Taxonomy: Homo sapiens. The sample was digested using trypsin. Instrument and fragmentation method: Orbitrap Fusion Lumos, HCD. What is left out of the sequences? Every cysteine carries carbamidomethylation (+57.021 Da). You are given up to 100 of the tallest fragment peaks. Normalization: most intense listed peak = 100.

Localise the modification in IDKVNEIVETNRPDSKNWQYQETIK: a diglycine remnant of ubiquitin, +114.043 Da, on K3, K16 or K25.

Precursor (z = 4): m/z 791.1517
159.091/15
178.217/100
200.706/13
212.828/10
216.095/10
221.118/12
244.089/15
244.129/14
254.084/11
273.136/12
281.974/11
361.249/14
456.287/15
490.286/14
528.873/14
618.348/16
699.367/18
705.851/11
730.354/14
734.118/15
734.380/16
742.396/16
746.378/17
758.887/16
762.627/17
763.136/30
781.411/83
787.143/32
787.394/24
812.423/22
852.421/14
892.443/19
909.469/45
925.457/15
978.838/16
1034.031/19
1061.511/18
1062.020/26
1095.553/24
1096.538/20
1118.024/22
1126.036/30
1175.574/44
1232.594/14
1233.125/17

The site is K16, that is, IDKVNEIVETNRPDSK(gg)NWQYQETIK. Localization to K16 is in line with y6 at 781.411, y7 at 909.469 and y8 at 1095.553; localization to K25 is not. b14^2 at 812.423, y17^2 at 1126.036 and y18^2 at 1175.574 will fit K16 but will not fit K3.

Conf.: secure
Annotation: 781.411 [y6], 909.469 [y7], 1175.574 [y18^2], 1126.036 [y17^2], 1062.020 [y16^2+i], 1095.553 [y8], 812.423 [b14^2], 892.443 [y7-17], 1034.031 [b17^2], 699.367 [b6], 1061.511 [y16^2], 618.348 [y5], 456.287 [b4], 159.091 [Imm-W], 244.129 [internal DK], 490.286 [y4], 361.249 [y3]